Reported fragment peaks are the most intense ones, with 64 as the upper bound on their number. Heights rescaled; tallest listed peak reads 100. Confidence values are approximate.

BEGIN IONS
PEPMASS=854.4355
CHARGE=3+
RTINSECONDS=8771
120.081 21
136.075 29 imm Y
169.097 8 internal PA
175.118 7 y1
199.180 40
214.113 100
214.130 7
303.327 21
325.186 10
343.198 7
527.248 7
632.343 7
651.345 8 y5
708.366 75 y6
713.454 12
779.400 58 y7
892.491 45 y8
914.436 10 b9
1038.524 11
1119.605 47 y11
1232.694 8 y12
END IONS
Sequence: EAGIEVDTVC(cam)SPAIGGLLAGYELAR (very likely)
Formula: C111H181N29O38S
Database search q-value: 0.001
Source protein: Orotate phosphoribosyltransferase (pyrE, B9L7A1)
Position in protein: 56-80
Residues whose order the peaks leave open: E1-V9, C10-A13, G15-L17, Y21-A24

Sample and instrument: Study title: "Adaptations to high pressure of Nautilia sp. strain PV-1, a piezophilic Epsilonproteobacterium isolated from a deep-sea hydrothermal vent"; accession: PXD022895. Species: Nautilia sp. PV-1. The study examines how hydrostatic pressure affects protein expression in a piezophilic, thermophilic, chemolithoautotrophic deep-sea vent bacterium. Cells were grown in a high-pressure continuous culture at high pressure (20 MPa) and low pressure, and in low-pressure batch culture, and compared by label-free spectral-counting proteomics with two biological and two technical replicates. Conditions of this sample: strain: PV-1; material: cells; genome: NZ_CP026530. Enzyme: trypsin. Recorded on Q Exactive HF.